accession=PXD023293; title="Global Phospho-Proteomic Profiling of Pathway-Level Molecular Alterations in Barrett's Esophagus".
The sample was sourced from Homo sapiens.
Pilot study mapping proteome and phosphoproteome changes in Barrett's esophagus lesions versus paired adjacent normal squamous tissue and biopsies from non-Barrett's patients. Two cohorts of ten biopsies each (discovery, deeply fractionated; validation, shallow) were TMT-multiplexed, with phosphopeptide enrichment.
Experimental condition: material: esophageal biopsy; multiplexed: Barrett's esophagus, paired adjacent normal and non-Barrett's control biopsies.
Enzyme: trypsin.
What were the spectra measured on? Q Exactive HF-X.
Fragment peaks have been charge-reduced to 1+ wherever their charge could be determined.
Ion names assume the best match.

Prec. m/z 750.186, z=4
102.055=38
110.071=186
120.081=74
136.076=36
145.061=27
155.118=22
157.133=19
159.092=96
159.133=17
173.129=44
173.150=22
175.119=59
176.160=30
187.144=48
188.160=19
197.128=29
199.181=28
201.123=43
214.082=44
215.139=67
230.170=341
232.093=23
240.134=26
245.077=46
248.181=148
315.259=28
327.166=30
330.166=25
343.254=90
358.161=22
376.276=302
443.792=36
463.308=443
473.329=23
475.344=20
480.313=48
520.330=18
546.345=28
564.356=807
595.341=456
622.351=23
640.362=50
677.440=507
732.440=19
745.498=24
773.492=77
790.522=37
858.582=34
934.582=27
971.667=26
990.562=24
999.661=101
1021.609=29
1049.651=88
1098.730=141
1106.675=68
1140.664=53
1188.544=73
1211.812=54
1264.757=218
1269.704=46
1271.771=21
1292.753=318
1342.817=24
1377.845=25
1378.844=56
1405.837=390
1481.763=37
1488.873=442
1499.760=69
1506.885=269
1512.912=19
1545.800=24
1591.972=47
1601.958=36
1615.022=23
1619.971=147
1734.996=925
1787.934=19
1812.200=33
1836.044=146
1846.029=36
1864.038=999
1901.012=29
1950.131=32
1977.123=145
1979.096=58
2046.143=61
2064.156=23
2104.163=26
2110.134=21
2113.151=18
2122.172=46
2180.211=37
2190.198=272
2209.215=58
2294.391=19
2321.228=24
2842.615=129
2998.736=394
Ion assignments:
376.276 y1+ +K[+229.1629]
463.308 y2+ +S
564.356 y3+ +T
677.440 y4+ +I
790.522 y5+ +I
934.582 y7+ +GS
1021.609 y8+ +S
343.254 b1+ +[+229.1629]-L
480.313 b2+ +H
595.341 b3+ +D
1049.651 b5+ +PK[+229.1629]
1106.675 b6+ +G
1292.753 b7+ +W
1405.837 b8+ +I
1506.885 b9+ +T
1619.971 b10+ +I
1734.996 b11+ +D
1864.038 b12+ +E
1977.123 b13+ +I
2064.156 b14+ +S
546.345 y3-H2O+
773.492 y5-NH3+
1488.873 b9-H2O+
1601.958 b10-H2O+
1846.029 b12-H2O+
2046.143 b14-H2O+
2104.163 b15-NH3+
2190.198 b16-H2O+
315.259 a1+
1264.757 a7+
1377.845 a8+
1591.972 a10+
1836.044 a12+
145.061 internal SG
173.129 internal IS-CO
187.144 internal IT-CO
197.128 internal IT-H2O
201.123 internal IS
214.082 internal SGS-H2O
215.139 internal IT
232.093 internal SGS
245.077 internal DE
330.166 internal TID
358.161 internal IDE
102.055 imm E
110.071 imm H
159.092 imm W
230.170 whole tag
Leading candidate: [+229.1629]-LHDPK[+229.1629]GWITIDEISGSIITSK[+229.1629] (0.99)
Backbone bonds with an ion: 18 of 20; Species: Homo sapiens